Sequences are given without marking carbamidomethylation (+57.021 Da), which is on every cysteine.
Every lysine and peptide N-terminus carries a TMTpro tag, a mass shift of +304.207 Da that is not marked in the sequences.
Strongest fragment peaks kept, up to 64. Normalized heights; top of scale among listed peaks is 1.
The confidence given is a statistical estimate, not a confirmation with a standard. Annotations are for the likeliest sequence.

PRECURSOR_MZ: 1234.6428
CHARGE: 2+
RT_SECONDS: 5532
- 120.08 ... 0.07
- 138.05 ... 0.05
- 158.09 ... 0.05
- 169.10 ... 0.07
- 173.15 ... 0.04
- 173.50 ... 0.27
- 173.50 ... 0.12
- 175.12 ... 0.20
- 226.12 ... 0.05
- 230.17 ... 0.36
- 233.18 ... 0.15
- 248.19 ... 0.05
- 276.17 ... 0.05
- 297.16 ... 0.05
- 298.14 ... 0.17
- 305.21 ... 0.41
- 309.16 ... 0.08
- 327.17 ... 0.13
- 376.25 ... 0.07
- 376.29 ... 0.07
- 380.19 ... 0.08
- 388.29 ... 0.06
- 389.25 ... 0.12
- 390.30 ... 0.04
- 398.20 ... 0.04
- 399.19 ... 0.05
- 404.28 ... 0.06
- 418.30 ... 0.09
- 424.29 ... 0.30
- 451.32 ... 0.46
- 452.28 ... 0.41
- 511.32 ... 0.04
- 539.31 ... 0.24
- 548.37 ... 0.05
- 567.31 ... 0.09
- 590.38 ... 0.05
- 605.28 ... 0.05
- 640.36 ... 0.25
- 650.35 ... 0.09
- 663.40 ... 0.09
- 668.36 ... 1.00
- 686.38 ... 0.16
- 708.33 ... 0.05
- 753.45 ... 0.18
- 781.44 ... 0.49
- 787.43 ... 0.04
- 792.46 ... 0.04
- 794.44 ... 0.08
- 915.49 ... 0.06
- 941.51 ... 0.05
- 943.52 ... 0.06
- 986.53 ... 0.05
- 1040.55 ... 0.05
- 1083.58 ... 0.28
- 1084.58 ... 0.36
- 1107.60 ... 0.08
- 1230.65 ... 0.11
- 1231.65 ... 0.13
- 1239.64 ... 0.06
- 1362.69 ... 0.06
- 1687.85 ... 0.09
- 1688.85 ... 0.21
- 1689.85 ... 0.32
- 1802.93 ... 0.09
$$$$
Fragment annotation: 175.12 y1, 276.17 y2, 389.25 y3, 686.38 y6, 787.43 y7, 915.49 y9, 986.53 y10, 1083.58 y11, 1230.65 y12, 1687.85 y16, 452.28 b1, 539.31 b2, 668.36 b3, 781.44 b4, 1107.60 b7, 158.09 y1-NH3, 650.35 b3-H2O, 424.29 a1, 511.32 a2, 640.36 a3, 753.45 a4, 169.10 internal PA, 226.12 internal PAG, 297.16 internal PAGA, 298.14 internal PAE, 309.16 internal PTQ-H2O, 327.17 internal PTQ, 398.20 internal PAGAT, 399.19 internal TPAE, 605.28 internal PTQMF, 120.08 imm F, 305.21 tag ion, 1084.58 y11 isotope, 1231.65 y12 isotope
Putative IDs: {"FSELPTQMFPAGATPAEITR": 0.99}
Modified residues: only the fixed ones
Monoisotopic mass: 2467.2742 Da
Mass error: -1.3 ppm
Explained intensity: 64%
From protein: Protein AAR2 homolog (Aar2, A0A0G2K0P7)
Protein positions: 244-263
Measured neutral mass: 2467.271 Da

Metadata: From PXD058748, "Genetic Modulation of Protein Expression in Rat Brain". The sample under study is from Rattus norvegicus. Recorded for this sample: material: whole brain. Protease used: trypsin. Acquisition details: instrument Orbitrap Fusion, fragmentation HCD.